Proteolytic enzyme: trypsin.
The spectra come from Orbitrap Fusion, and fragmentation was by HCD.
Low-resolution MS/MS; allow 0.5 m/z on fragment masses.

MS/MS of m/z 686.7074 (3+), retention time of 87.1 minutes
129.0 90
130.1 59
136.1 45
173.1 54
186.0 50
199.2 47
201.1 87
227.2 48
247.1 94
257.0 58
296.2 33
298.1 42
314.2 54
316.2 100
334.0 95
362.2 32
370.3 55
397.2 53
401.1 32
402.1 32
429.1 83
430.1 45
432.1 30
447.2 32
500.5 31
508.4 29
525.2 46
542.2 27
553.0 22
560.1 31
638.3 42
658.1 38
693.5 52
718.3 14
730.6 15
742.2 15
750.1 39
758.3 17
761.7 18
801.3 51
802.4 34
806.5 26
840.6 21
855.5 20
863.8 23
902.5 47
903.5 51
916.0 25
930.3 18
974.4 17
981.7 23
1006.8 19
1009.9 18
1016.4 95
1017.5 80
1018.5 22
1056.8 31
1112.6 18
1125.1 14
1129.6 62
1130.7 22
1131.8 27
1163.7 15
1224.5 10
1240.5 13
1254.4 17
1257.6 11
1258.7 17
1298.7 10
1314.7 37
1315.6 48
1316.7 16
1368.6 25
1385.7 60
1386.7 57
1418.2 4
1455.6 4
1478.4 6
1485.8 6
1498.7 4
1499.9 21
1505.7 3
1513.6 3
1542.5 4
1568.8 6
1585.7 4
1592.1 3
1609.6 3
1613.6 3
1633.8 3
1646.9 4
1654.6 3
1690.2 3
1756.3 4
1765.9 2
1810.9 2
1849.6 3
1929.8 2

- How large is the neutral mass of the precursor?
  2057.100 Da, found by subtracting 1.00728 from the m/z and multiplying the difference by 3.

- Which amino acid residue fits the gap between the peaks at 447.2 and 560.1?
  The gap amounts to 112.9; the matching residue is leucine or isoleucine (L/I) at residue mass 113.1.

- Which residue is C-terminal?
  Lysine, written K.

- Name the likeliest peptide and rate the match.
  MDSLLIAGQINTYIQHIK
Confidence: 99%

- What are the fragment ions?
  129.0	y1-H2O
136.1	Imm-Y
199.2	y3++
247.1	b2
334.0	b3
397.2	y3
401.1	y6++ or b8++
447.2	b4
500.5	y13+++
525.2	y4
542.2	b5-H2O
560.1	b5
638.3	y5
658.1	y11++
693.5	y12++
750.1	y13++
758.3	b14-H2O++
801.3	b8 or y6
806.5	y14++
902.5	y7
1016.4	y8
1112.6	y9-NH3
1129.6	y9
1130.7	y9 13C
1257.6	y10 or b12
1314.7	y11
1368.6	y12-NH3
1385.7	y12
1386.7	y12 13C
1498.7	y13
1633.8	a15

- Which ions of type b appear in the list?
  b2, b3, b4 and b5.

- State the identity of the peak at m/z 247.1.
  The peak at m/z 247.1 belongs to b2, i.e. the first 2 residues (MD), charge 1+.

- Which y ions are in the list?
  y3, y4, y5, y7, y8, y9, y11, y12, y13 and y14.